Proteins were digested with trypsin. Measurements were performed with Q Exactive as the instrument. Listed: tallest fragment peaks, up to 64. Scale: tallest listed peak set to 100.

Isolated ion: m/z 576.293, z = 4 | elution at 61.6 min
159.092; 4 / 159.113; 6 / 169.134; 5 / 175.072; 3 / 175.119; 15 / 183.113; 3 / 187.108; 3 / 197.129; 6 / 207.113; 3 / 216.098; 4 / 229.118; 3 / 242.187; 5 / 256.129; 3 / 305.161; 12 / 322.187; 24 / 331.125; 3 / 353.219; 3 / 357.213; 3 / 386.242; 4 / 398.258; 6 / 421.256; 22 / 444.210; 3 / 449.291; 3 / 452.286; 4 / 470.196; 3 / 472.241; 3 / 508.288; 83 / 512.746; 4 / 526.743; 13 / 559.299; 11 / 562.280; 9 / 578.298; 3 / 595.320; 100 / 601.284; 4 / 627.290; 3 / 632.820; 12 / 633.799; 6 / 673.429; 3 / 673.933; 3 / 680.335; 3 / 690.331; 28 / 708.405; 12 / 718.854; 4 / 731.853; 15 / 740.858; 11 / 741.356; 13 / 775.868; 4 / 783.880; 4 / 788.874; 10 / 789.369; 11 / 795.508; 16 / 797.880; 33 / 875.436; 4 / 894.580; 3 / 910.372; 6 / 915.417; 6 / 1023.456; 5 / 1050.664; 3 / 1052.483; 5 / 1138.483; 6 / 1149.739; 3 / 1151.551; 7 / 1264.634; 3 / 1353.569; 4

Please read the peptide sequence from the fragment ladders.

For the precursor at m/z 576.293 in charge state 4+, the neutral mass is 2301.143 Da.

The y series is read from the C-terminus and starts from water plus a proton (19.018):
y1 175.119: +156.101 = R
y2 322.187: +147.068 = F
y3 421.256: +99.069 = V
y4 508.288: +87.032 = S
y5 595.320: +87.032 = S
y6 708.405: +113.085 = L/I
The whole peptide (MH+) lies 1593.75 above the last y ion, matching an unassigned stretch

b series, read from the N-terminus, starting from a proton (1.007):
b2 242.187: +241.180 = a gap that could be K + L/I
b3 357.213: +115.026 = D
b4 472.241: +115.028 = D
b5 601.284: +129.043 = E
b7 915.417: +314.133 = a gap that could be Q + W
b8 1052.483: +137.066 = H
b9 1151.551: +99.068 = V
b10 1264.634: +113.083 = L/I

Joining the ladders at b 1264.634 and y 708.405: 330.12 = an unassigned stretch

Reading, N- to C-terminus: [gap 241.180]DDE[gap 314.133]HVL[gap 330.12]LSSVFR (unresolved stretches are given as masses). Each L may be isoleucine.

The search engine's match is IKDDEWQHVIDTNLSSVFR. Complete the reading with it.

Gap 241.180 -> IK (241.179)
Gap 314.133 -> WQ (314.138)
Gap 330.12 -> DTN (330.118)
Its calculated mass is 2301.139 Da, and the precursor gives 2301.143.

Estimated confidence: 0.99
Matched peaks: 159.09 immonium W, 159.11 int SV-CO, 175.07 int SS, 175.12 y1, 187.11 int SV, 216.10 int TN, 229.12 int ID, 242.19 b2, 305.16 y2-NH3, 322.19 y2, 331.13 int DTN, 357.21 b3, 421.26 y3, 444.21 int IDTN, 472.24 b4, 508.29 y4, 526.74 b8++, 578.30 y5-NH3, 595.32 y5, 601.28 b5, 632.82 b10++, 690.33 b11++, 708.41 y6, 731.85 b12-H2O++, 740.86 b12++, 741.36 b12++ isotope, 788.87 b13-H2O++, 789.37 b13-NH3++, 797.88 b13++, 915.42 b7, 1052.48 b8, 1151.55 b9, 1264.63 b10